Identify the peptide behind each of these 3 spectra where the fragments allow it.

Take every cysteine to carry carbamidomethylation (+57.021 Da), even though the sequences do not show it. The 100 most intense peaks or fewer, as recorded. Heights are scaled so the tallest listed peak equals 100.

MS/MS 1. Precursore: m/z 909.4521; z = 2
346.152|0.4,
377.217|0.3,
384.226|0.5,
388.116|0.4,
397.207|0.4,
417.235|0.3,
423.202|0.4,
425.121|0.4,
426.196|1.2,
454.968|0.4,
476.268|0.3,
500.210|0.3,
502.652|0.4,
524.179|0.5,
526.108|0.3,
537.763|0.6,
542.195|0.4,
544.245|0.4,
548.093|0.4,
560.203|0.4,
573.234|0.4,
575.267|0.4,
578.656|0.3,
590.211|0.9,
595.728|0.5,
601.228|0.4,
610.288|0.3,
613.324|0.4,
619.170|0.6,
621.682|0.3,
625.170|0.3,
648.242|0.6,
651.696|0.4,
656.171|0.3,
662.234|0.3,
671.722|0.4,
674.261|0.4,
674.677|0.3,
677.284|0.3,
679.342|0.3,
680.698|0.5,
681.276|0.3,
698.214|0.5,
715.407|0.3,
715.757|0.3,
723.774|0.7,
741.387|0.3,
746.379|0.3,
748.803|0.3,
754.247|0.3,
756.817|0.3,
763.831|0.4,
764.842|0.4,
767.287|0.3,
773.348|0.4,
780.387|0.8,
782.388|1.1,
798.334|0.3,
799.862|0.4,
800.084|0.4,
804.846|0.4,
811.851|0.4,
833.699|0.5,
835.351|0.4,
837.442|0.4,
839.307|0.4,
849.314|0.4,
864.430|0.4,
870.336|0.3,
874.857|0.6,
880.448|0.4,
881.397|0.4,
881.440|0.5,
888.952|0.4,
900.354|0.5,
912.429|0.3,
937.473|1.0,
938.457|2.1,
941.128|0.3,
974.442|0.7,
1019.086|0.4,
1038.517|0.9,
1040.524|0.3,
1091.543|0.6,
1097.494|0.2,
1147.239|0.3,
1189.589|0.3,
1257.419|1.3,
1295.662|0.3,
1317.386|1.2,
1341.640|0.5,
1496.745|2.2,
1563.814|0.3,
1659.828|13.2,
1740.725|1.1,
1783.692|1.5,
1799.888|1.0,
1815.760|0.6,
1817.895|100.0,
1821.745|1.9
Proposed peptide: TGPP(+15.99)GPSGITGPP(+15.99)GPP(+15.99)GAAGK
Chance of being right: 30%
Identified fragments: 1817.90 precursor, 1659.83 y19, 938.46 b11, 426.20 b5, 937.47 y11, 1038.52 y12, 780.39 b9, 881.44 b10, 880.45 y10, 613.32 y7, 610.29 b7, 1295.66 y15

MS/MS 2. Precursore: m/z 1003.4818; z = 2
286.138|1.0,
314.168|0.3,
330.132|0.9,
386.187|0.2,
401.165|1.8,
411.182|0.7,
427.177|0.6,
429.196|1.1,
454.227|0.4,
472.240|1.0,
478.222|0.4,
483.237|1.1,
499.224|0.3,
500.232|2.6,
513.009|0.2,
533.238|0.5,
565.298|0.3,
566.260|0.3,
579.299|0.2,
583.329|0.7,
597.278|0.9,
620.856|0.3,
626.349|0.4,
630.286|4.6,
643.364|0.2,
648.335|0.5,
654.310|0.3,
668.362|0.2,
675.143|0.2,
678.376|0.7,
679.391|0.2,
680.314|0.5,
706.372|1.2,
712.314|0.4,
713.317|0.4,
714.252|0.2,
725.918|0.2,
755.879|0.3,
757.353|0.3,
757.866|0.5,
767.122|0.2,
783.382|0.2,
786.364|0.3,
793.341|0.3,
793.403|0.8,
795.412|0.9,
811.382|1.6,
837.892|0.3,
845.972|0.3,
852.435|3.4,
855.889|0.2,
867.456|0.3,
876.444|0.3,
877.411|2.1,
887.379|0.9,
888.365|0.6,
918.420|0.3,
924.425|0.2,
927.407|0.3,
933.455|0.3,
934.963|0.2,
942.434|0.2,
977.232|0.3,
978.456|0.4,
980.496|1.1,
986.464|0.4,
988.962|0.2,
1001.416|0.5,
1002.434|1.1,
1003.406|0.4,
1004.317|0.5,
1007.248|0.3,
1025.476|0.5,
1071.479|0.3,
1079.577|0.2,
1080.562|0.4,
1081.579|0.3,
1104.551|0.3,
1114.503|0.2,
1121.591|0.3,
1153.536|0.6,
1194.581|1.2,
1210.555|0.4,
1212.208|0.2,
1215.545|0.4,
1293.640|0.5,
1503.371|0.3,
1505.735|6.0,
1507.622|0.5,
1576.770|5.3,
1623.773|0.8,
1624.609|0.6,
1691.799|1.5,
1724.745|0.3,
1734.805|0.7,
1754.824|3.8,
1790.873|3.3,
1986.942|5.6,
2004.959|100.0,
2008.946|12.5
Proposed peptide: VDVDAPDVDVQGPDWHLK at M+1
Chance of being right: 90%
Modified residues: none
Elemental formula: C89H133N23O30
Calculated mass: 2003.9589 Da
Matched intensity: 70%
Residues whose order the peaks leave open: V1-D2, P13-D14, W15-K18
Identified fragments: 2004.96 precursor, 1505.74 y13, 1576.77 y14, 852.44 y7, 1790.87 y16, 500.23 b5, 811.38 b8, 1691.80 y15, 1194.58 y10, 980.50 y8, 429.20 b4, 472.24 a5, 597.28 b6, 795.41 y6, 583.33 y4, 411.18 b4-H2O, 1153.54 b11, 1025.48 b10, 1293.64 y11, 713.32 b7 iso1, 712.31 b7, 1210.56 b12, 314.17 b3, 837.89 y15-NH3 2+, 783.38 a8, 1079.58 y9

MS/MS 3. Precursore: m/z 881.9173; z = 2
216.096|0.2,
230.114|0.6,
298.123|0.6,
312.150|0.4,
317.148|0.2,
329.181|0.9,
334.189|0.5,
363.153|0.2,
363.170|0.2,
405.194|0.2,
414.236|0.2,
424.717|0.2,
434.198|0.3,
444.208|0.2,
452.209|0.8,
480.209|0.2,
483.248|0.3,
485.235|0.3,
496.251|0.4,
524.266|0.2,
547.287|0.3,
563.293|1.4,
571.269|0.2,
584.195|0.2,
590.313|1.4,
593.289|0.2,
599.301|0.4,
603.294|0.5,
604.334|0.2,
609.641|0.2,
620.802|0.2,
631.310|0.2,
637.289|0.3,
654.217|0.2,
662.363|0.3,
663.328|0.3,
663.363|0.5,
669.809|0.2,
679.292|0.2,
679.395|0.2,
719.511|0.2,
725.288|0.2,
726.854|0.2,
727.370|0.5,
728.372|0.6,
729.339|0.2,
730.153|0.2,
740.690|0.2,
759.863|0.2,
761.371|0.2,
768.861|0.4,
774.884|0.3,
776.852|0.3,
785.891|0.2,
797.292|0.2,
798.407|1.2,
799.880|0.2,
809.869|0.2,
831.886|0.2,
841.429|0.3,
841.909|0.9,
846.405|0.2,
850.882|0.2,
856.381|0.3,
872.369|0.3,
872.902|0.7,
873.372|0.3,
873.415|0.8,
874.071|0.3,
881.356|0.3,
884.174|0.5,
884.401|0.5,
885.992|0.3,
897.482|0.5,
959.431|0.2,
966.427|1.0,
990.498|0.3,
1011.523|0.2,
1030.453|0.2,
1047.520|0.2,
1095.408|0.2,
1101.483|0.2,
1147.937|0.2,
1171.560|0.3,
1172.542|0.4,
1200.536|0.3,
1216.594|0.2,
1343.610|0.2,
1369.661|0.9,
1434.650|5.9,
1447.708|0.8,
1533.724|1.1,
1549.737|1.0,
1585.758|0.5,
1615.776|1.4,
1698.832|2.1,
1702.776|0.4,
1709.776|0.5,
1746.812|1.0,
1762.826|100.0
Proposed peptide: TQVPHVYTM(+15.99)SPTKEE
Chance of being right: 75%
Could also be: TQVPHVYTMSP(+15.99)TKEE - 10%
Identified fragments, taking the likeliest candidate: 1762.83 precursor, 1434.65 y12, 563.29 b5, 1615.78 b14, 1533.72 y13, 329.18 b3, 873.42 precursor-NH3 2+, 872.90 precursor-H2O 2+, 230.11 b2, 603.29 y5, 312.15 b3-NH3, 1200.54 y10, 662.36 b6, 1101.48 y9, 799.88 b14-NH3 2+, 405.19 y3

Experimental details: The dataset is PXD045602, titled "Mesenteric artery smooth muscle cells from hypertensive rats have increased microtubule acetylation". The biological material was derived from Rattus norvegicus. The sample was digested using trypsin. Instrument for these spectra: timsTOF Pro. Processing: isotope clusters collapsed and converted to charge 1; other peaks left as measured.